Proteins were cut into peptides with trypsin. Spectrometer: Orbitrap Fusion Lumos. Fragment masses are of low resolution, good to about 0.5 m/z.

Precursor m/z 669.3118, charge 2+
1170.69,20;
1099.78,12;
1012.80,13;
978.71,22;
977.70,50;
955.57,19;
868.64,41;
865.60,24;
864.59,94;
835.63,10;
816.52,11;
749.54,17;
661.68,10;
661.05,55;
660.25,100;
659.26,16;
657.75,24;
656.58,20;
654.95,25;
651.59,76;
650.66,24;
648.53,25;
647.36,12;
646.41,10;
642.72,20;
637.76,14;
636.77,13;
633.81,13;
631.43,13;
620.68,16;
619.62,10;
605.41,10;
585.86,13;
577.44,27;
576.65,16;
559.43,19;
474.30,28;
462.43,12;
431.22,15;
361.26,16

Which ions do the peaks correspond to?
| m/z | ion |
|---|---|
| 462.43 | y4 |
| 577.44 | y5 +D |
| 648.53 | y6 +A |
| 749.54 | y7 +T |
| 864.59 | y8 +D |
| 977.70 | y9 +I |
| 361.26 | b4 |
| 474.30 | b5 +I |
| 631.43 | y6-NH3 |
| 559.43 | y5-H2O or y11-H2O++ |
| 660.25 | precursor-H2O++ |
| 865.60 | y8 isotope |
| 978.71 | y9 isotope |

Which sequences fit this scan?
DSSAIDTADTSVR (confidence 99%)

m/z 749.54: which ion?
The signal at m/z 749.54 corresponds to y7, namely the last 7 residues (TADTSVR), charge 1+.

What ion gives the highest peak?
m/z 660.25 represents precursor-H2O++, namely the whole peptide after loss of water.

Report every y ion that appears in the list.
y4, y5, y6, y7, y8 and y9.